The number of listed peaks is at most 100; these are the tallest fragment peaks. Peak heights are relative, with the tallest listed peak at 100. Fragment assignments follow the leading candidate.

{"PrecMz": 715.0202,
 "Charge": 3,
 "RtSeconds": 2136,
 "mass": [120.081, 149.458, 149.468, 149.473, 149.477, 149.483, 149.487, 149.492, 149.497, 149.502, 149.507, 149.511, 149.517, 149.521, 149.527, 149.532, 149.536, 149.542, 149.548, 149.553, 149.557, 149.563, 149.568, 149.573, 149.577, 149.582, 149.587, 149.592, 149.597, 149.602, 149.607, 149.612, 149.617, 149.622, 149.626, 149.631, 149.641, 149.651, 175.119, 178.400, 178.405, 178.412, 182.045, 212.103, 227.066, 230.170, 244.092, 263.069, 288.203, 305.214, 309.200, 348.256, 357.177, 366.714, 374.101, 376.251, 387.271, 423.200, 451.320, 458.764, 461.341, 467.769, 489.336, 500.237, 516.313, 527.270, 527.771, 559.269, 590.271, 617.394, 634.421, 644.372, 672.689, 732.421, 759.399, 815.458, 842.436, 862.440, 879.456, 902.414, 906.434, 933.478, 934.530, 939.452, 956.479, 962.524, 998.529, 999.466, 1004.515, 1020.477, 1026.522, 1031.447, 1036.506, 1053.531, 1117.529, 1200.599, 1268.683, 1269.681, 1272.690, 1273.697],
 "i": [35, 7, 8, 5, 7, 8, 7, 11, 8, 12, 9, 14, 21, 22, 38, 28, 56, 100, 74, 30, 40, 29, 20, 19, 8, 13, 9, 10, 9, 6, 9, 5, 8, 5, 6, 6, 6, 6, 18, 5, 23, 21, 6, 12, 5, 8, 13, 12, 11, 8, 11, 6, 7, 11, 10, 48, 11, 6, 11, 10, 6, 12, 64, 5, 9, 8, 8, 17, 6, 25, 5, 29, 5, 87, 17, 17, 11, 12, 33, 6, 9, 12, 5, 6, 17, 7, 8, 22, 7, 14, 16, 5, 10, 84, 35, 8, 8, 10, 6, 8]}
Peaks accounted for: b4 = 732.42; y9-CH4SO = 1053.53; b2 = 489.34; b1 = 376.25; y9 = 1117.53; imm. F = 120.08; b5 = 879.46; y5 = 644.37; b3 = 617.39; y1 = 175.12; b5-CH4SO = 815.46; y8-CH4SO = 956.48; y6 = 759.40; y9^2+ = 559.27; b6 = 1026.52; y8 = 1020.48; y2 = 288.20; y3 = 387.27; y7-CH4SO = 842.44; y7 = 906.43; y4 = 516.31; a6 = 998.53; y9-CH4SO^2+ isotope = 527.77; y10-CH4SO = 1200.60; tag ion = 305.21; y9-CH4SO^2+ = 527.27; int(IQD) = 357.18; b6-CH4SO = 962.52; a2 = 461.34; a1 = 348.26
Sequences that fit:
- [TMTpro]-AIQDM[Oxidation]FPNM[Oxidation]DQEVIR | confident, 99%
Chemical formula: C85[13C]7H148N22[15N]2O30S2; Theoretical neutral mass: 2142.0410 Da; Precursor error: -1.0 ppm; Taxon: Homo sapiens

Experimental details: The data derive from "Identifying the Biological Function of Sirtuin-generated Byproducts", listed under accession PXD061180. Taxonomy: Homo sapiens. Experimental condition: strain: HCT116; material: cell lysate; extract: soluble fraction after 48-58 °C heat gradient; multiplexed treatments: water control, O-acetyl-ADP-ribose, ADP-ribose, nicotinamide, NAD, AMP (1 mM each). Proteolytic enzyme: trypsin. The fragmentation method was HCD, and the measurements were made on Orbitrap Fusion Lumos.